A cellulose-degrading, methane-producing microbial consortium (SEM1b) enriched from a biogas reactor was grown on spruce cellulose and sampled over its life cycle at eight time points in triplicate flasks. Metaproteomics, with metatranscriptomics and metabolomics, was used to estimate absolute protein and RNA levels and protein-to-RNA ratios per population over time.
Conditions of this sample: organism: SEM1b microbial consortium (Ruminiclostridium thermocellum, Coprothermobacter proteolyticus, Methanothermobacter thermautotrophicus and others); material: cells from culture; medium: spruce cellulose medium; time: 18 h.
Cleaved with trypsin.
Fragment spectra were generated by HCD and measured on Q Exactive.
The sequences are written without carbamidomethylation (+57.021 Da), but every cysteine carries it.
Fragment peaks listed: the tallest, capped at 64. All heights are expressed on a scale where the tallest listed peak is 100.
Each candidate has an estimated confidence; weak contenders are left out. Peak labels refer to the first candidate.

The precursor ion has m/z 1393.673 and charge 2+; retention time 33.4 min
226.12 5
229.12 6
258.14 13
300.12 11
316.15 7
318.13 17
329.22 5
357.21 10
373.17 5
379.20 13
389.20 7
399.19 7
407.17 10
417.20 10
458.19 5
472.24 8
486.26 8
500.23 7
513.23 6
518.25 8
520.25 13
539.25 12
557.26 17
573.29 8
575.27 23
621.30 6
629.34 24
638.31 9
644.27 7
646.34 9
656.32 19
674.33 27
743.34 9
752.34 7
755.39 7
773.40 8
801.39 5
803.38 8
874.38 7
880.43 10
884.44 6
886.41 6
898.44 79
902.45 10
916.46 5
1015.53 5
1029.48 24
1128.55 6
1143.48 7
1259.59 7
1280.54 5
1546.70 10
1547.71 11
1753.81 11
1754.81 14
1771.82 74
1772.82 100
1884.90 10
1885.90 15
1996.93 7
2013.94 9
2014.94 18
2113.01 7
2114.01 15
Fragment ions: 379.20 = y3 +TMK; 629.34 = y5 +HI; 801.39 = y7 +GD; 898.44 = y8 +P; 1029.48 = y9 +M; 1128.55 = y10 +V; 1259.59 = y11 +M; 1546.70 = y14 +GTE; 1771.82 = y16 +PQ; 886.41 = y16^2; 1884.90 = y17 +L; 2013.94 = y18 +E; 2113.01 = y19 +V; 318.13 = b3 +TTD; 417.20 = b4 +V; 518.25 = b5 +T; 575.27 = b6 +G; 674.33 = b7 +V; 773.40 = b8 +V; 902.45 = b9 +E; 1015.53 = b10 +L; 880.43 = y8-18; 1753.81 = y16-18; 1996.93 = y18-17; 300.12 = b3-18; 399.19 = b4-18; 500.23 = b5-18; 557.26 = b6-18; 656.32 = b7-18; 755.39 = b8-18; 884.44 = b9-18; 389.20 = a4; 646.34 = a7; 226.12 = int(PQ); 229.12 = int(VE); 258.14 = int(VTG); 316.15 = int(TDV); 357.21 = int(VTGV); 373.17 = int(DVTG); 407.17 = int(PGDH); 513.23 = int(PQGTE); 520.25 = int(PGDHI); 621.30 = int(PGDHIT); 644.27 = int(PQGTEM); 1547.71 = y14 isotope; 1754.81 = y16-18 isotope; 1772.82 = y16 isotope; 1885.90 = y17 isotope; 2014.94 = y18 isotope; 2114.01 = y19 isotope
Best hit: TTDVTGVVELPQGTEMVMPGDHITMK
Confidence: 99%
Other possibilities: none close
Modified residues: none
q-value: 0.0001
Protein match: Elongation factor Tu (tuf, A3DJ00)
Location: 341-366
Protein's organism: Acetivibrio thermocellus
Observed mass: 2785.331 Da